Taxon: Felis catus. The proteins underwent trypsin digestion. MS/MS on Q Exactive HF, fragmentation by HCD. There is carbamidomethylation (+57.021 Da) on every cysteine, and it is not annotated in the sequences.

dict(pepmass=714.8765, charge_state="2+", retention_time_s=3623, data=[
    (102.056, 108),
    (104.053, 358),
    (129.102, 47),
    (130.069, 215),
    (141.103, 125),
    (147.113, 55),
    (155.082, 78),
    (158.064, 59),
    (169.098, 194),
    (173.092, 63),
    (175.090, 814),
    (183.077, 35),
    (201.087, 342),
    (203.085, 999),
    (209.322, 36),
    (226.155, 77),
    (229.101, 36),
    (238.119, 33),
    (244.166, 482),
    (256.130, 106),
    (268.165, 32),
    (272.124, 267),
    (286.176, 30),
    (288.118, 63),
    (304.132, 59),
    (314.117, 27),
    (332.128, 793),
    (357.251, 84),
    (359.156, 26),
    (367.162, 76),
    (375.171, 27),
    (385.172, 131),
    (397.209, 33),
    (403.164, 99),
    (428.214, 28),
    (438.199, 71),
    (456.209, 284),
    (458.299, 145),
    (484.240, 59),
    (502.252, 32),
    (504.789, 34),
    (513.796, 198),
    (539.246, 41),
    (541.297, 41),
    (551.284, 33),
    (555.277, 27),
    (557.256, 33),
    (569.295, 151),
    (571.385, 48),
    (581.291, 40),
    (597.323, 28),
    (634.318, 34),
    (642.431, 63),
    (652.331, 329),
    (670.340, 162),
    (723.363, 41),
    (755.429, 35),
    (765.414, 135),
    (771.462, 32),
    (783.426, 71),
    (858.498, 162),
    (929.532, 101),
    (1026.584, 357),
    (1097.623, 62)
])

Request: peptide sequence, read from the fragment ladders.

A neutral mass of 1427.738 Da follows from the precursor at m/z 714.8765 with charge 2+.

y ladder, starting at 19.018 for water plus a proton, read from the C-terminus:
y1 147.113: +128.095 = K
y2 244.166: +97.053 = P
y3 357.251: +113.085 = L/I
y4 458.299: +101.048 = T
y5 571.385: +113.086 = L/I
y7 771.462: +200.077 = a gap that fits A + E (order open)
y8 858.498: +87.036 = S
y9 929.532: +71.034 = A
y10 1026.584: +97.052 = P
y11 1097.623: +71.039 = A
From the last y ion to the whole peptide (MH+): 331.12 = an unassigned stretch

b series read N-terminus first; origin at a proton (1.007):
b2 203.085: +202.078 = a gap that fits A + M, or D + S, or T + T (order open)
b3 332.128: +129.043 = E
b4 403.164: +71.036 = A

Sequence with mass gaps: [202.078]EAPAS[200.077]LTLPK. L stands for leucine or isoleucine, which have the same mass.

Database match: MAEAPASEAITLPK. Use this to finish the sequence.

202.078 Da is MA, whose residues add up to 202.078.
200.077 Da is EA, whose residues add up to 200.080.
The peptide's calculated mass is 1427.733 Da.

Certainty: almost certain
Identified fragments:
- 203.085: b2
- 175.090: a2
- 332.128: b3
- 244.166: y2
- 104.053: imm(M)
- 1026.584: y10
- 201.087: internal-AE
- 456.209: internal-PASEA
- 272.124: internal-AEA
- 513.796: y10^2
- 169.098: internal-AP
- 858.498: y8
- 569.295: internal-PASEAI
- 458.299: y4
- 385.172: internal-PASE
- 141.103: internal-AP-CO
- 102.056: imm(E)
- 256.130: internal-PAS
- 929.532: y9
- 403.164: b4
- 357.251: y3
- 226.155: y2-H2O
- 173.092: internal-AE-CO
- 288.118: internal-ASE
- 1097.623: y11
- 304.132: a3
- 147.113: y1
- 571.385: y5
- 129.102: y1-H2O
- 183.077: internal-AE-H2O
- 504.789: y10-H2O^2
- 238.119: internal-PAS-H2O
- 268.165: internal-AIT-H2O
- 771.462: y7
- 286.176: internal-AIT
- 314.117: b3-H2O
- 375.171: a4
- 359.156: internal-ASEA